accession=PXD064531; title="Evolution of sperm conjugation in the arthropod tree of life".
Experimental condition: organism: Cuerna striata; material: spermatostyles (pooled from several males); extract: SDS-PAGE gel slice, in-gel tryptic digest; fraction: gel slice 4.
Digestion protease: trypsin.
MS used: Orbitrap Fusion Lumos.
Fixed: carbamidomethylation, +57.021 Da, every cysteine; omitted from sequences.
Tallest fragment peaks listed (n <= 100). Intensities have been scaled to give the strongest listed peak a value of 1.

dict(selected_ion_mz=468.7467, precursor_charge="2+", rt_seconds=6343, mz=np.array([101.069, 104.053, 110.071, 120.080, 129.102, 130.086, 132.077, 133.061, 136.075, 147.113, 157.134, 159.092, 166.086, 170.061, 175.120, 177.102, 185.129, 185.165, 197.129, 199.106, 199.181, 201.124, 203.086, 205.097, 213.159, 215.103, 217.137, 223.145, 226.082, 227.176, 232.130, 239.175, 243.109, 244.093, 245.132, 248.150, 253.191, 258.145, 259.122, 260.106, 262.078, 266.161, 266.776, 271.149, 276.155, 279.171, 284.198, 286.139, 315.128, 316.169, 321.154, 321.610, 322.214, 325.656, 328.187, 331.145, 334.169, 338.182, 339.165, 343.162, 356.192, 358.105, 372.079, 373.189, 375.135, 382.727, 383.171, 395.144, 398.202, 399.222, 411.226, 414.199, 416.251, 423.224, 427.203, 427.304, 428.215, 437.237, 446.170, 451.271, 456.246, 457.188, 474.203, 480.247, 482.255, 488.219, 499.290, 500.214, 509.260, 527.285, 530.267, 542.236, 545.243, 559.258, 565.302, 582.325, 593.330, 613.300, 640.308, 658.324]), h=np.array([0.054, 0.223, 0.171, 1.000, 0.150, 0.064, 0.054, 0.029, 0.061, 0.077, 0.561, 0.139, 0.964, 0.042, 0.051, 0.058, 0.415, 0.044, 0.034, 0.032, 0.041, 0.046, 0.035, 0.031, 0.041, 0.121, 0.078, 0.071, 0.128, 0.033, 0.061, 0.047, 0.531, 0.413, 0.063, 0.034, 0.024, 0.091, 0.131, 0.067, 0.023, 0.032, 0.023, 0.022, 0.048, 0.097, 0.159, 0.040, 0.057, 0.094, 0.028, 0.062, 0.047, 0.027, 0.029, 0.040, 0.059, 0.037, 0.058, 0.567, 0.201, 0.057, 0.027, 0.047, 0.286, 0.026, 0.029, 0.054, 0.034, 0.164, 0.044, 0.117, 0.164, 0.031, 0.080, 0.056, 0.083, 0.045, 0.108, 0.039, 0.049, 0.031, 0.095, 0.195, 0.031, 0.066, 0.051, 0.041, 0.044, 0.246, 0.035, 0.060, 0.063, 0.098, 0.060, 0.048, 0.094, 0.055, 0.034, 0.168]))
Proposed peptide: AIVDQMLF - firm, 98%
Modified residues: none; Explained intensity: 47%; Backbone bonds with an ion: 6 of 7; Termini: one end was not made by the enzyme; Order not fixed by the main ion series: A1-I2
Ion assignments: immonium M 104.053, immonium F 120.080, a2 157.134, y1 166.086, b2 185.129, y2 279.171, b3 284.198, internal IVD 328.187, internal VDQ 343.162, internal QML 373.189, internal DQM 375.135, b4 399.222, internal IVDQ 456.246, internal VDQM 474.203, internal DQML 488.219, a5 499.290, b5 527.285, b6-18 640.308, b6 658.324